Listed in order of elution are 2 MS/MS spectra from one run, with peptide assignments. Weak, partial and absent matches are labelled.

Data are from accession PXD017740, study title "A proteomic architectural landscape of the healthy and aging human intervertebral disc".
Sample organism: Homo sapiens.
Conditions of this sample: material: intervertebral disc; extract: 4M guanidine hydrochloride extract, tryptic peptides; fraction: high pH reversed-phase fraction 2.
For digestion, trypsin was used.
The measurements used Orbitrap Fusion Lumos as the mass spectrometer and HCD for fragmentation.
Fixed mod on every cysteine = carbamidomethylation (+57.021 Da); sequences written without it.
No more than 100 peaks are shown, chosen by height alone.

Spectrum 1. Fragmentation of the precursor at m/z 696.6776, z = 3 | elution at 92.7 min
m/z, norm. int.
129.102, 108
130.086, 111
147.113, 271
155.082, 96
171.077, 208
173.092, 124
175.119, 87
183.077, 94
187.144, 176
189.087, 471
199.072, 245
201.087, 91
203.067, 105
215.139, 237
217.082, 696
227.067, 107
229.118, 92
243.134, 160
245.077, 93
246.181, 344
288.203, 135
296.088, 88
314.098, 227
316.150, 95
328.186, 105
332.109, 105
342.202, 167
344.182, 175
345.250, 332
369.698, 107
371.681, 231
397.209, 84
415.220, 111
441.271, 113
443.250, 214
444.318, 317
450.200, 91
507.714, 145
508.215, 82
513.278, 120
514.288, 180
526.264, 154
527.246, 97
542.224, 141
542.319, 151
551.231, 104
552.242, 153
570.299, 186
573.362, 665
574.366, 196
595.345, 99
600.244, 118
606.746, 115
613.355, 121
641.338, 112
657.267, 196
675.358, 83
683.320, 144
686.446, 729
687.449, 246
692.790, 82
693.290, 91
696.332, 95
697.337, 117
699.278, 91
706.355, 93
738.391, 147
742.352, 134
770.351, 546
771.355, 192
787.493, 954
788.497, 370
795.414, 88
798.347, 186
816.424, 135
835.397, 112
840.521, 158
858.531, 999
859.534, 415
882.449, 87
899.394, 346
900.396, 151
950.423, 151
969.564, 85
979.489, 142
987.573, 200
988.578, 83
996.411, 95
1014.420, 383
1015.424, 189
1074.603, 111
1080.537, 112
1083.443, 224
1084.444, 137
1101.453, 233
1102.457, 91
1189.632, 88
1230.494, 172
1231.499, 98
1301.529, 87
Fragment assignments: none
Peptide candidates: unassigned
Measured neutral mass: 2087.011 Da

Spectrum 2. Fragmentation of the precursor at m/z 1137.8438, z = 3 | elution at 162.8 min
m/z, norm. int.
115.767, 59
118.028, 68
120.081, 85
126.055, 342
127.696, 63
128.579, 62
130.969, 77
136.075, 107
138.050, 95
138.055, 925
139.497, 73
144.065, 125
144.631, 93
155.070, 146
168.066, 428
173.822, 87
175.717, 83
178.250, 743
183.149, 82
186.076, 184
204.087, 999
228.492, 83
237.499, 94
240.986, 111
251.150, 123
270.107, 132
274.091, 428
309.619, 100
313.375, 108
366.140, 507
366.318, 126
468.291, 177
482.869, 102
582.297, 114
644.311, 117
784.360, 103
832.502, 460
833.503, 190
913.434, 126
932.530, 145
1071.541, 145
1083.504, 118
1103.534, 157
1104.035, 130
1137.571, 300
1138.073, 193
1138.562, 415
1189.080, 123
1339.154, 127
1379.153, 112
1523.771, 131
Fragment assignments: none
Peptide candidates: unidentified
Measured neutral mass: 3410.510 Da